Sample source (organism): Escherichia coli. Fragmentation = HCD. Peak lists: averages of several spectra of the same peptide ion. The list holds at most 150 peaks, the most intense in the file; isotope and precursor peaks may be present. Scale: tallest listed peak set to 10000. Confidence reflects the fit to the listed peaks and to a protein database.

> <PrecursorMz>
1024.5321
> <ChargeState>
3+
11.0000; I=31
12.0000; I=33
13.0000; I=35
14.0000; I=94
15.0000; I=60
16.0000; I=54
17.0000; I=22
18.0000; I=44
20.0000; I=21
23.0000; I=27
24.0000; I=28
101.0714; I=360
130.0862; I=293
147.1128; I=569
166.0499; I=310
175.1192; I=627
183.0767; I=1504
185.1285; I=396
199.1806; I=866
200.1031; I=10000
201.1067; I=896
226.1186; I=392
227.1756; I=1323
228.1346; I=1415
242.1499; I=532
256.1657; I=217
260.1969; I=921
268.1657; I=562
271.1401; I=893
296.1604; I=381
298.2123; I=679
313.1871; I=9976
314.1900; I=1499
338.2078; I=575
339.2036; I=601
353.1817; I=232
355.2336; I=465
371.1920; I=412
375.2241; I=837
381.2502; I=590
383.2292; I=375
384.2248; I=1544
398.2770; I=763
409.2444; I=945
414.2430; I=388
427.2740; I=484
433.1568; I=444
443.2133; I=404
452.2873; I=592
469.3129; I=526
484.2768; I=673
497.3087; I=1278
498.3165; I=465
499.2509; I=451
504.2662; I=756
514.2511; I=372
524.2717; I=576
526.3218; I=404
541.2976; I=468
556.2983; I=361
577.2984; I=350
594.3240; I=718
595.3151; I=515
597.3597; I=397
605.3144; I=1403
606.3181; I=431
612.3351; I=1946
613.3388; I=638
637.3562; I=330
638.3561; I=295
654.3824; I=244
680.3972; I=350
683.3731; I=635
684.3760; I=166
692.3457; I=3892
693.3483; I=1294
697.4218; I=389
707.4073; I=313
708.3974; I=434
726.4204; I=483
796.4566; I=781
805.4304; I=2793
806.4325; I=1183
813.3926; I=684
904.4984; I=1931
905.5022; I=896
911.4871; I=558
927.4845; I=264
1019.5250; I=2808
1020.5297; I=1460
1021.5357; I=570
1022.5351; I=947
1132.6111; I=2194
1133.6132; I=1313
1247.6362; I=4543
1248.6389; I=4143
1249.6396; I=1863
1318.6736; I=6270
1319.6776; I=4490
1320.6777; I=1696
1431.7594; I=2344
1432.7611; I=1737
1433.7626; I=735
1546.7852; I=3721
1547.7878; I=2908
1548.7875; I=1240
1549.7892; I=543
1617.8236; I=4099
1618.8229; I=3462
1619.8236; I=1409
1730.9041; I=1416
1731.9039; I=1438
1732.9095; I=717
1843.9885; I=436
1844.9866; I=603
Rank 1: NPEAM(ox)AASLKAQLLADLADLDVLSTEDLK
Confidence in the match: 98%
Modifications: oxidation on M5
Share of listed intensity explained: 77%
Cleavages seen: 17 of 28
Organism: Escherichia coli
Fragment matches: immonium Q at 101.0714, y1-NH3+ at 130.0862, y1+ at 147.1128, LA internal at 185.1285, LL-CO internal at 199.1806, AQ internal at 200.1031, AQ internal isotope at 201.1067, LL internal at 227.1756, QL internal at 242.1499, y2+ at 260.1969, LLA internal at 298.2123, AQL internal at 313.1871, AQL internal isotope at 314.1900, QLL internal at 355.2336, ADLA internal at 371.1920, y3+ at 375.2241, STED internal at 433.1568, DLDV internal at 443.2133, y4+ at 504.2662, y5+ at 605.3144, y5+ isotope at 606.3181, y6+ at 692.3457, y6+ isotope at 693.3483, y7+ at 805.4304, y7+ isotope at 806.4325, y8+ at 904.4984, y8+ isotope at 905.5022, y9+ at 1019.5250, y9+ isotope at 1020.5297, y9+ 2nd isotope at 1021.5357, y10+ at 1132.6111, y10+ isotope at 1133.6132, y11+ at 1247.6362, y11+ isotope at 1248.6389, y11+ 2nd isotope at 1249.6396, y12+ at 1318.6736, y12+ isotope at 1319.6776, y12+ 2nd isotope at 1320.6777, y13+ at 1431.7594, y13+ isotope at 1432.7611, y13+ 2nd isotope at 1433.7626, y14+ at 1546.7852, y14+ isotope at 1547.7878, y14+ 2nd isotope at 1548.7875, y14+ 3rd isotope at 1549.7892, y15+ at 1617.8236, y15+ isotope at 1618.8229, y15+ 2nd isotope at 1619.8236, y16+ at 1730.9041, y16+ isotope at 1731.9039, y16+ 2nd isotope at 1732.9095, y17+ at 1843.9885, y17+ isotope at 1844.9866